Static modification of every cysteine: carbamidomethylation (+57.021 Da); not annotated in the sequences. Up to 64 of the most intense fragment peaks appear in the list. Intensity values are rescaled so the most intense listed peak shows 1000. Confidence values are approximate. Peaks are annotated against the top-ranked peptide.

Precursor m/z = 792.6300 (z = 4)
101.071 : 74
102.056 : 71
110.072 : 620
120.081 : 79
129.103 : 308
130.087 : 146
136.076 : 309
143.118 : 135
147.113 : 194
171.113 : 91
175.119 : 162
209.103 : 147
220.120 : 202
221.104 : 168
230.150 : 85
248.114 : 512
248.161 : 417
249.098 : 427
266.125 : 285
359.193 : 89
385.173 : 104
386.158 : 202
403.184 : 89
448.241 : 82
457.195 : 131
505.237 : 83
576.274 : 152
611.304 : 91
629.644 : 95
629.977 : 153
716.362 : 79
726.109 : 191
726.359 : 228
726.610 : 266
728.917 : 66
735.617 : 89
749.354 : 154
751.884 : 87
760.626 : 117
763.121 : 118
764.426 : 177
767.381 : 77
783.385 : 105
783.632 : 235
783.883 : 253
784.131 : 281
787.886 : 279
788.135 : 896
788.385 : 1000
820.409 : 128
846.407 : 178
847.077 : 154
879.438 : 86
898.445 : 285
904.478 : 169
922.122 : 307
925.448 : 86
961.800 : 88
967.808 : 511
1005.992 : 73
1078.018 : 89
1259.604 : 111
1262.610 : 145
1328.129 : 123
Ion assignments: 788.385 (prec-NH3(4+) M+1), 788.135 (prec-NH3(4+)), 110.072 (H immonium), 248.114 (b2-H2O), 967.808 (y26(3+)), 249.098 (b2-NH3), 248.161 (y2), 136.076 (Y immonium), 129.103 (y1-H2O), 922.122 (y25(3+)), 898.445 (y24(3+)), 266.125 (b2), 787.886 (prec-H2O(4+)), 726.610 (y26(4+) M+2), 726.359 (y26(4+) M+1), 386.158 (b3-NH3), 147.113 (y1), 726.109 (y26(4+)), 904.478 (y8), 209.103 (internal HA), 130.087 (y1-NH3), 1262.610 (y11), 457.195 (b4-NH3), 385.173 (b3-H2O), 611.304 (y5), 359.193 (y3-H2O), 403.184 (b3), 879.438 (y23(3+)), 230.150 (y2-H2O), 448.241 (y4), 101.071 (a1), 1005.992 (y17(2+)), 102.056 (E immonium)
What it could be:
#1 QHHAGPPSTSRPPRPWDTPCPPVYAETK with an M+1 precursor (0.90)
Formula: C140H208N42O41S; Cleavages seen: 11 of 27; Protein's organism: Homo sapiens

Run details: Source organism: Homo sapiens. Sample conditions: strain: HEK293; material: cells; fraction: 04. Digested with trypsin. Fragmentation by HCD.